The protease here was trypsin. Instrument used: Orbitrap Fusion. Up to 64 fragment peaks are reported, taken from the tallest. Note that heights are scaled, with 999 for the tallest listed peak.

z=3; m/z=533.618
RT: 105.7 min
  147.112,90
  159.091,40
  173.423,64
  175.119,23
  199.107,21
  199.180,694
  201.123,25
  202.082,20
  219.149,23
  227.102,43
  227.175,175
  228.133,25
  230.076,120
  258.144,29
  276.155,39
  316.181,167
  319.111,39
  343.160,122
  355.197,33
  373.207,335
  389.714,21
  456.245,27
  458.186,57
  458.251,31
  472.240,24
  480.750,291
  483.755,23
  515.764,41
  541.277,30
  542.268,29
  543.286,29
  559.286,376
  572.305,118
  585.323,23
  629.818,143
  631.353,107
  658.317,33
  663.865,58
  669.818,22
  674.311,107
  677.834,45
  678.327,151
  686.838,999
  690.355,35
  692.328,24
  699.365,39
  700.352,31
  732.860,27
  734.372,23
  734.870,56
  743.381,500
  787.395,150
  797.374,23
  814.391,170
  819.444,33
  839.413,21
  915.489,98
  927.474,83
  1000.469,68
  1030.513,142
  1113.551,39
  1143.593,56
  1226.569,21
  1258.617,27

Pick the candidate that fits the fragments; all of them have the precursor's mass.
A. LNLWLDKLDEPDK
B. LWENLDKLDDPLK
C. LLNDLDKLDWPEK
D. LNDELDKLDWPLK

(C)
For the b and y ions, the match counts are 5 for A, 2 for B, 18 for C and 4 for D.

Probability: 99%
Annotation: y1 (147.112), y2 (276.155), y3 (373.207), y4 (559.286), y5 (674.311), y6 (787.395), y7 (915.489), y7^2 (458.251), y8 (1030.513), y8^2 (515.764), y9 (1143.593), y9^2 (572.305), y10 (1258.617), y10^2 (629.818), y11^2 (686.838), y12^2 (743.381), b2 (227.175), b4 (456.245), y2-H2O (258.144), y3-H2O (355.197), y4-H2O (541.277), y11-H2O^2 (677.834), y11-NH3^2 (678.327), y12-H2O^2 (734.372), y12-NH3^2 (734.870), a2 (199.180), internal PE-CO (199.107), internal ND-CO (202.082), internal PE (227.102), internal LN (228.133), internal ND (230.076), internal LND (343.160), internal NDLD (458.186), internal DLDK (472.240), immonium W (159.091)